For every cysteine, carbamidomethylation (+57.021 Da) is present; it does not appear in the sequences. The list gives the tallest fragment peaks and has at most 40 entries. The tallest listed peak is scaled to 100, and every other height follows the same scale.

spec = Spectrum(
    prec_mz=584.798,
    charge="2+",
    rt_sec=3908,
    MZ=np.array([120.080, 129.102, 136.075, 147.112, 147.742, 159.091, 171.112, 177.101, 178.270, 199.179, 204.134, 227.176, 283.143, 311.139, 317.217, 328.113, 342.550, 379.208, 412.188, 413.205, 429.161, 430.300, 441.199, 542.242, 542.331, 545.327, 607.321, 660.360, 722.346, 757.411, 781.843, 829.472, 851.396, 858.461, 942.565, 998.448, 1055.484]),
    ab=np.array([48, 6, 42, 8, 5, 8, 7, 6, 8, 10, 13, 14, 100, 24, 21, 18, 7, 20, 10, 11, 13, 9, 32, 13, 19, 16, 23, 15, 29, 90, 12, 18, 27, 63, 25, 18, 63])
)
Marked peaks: imm. F (120.080); y1-H2O (129.102); imm. Y (136.075); y1 (147.112); int. IG (171.112); int. II-CO (199.179); y2 (204.134); int. II (227.176); a2 (283.143); b2 (311.139); y3 (317.217); int. PDD (328.113); y7++ (379.208); b3 (412.188); int. TPDD (429.161); y4 (430.300); int. PDDI (441.199); y5 (545.327); y6 (660.360); y7 (757.411); y8 (858.461)
Best candidate: FYTPDDIIGK (99%)
Mods: none | Chemical formula: C55H81N11O17 | Calculated mass: 1167.5812 Da | Share of listed intensity explained: 67% | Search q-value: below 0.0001 | Observed mass: 1167.581 Da | Order not fixed by the main ion series: F1-Y2

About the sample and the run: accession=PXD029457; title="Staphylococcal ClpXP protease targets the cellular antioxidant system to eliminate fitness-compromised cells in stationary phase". Organism: Staphylococcus aureus. The protease used was trypsin. Data acquired on Orbitrap Fusion Lumos.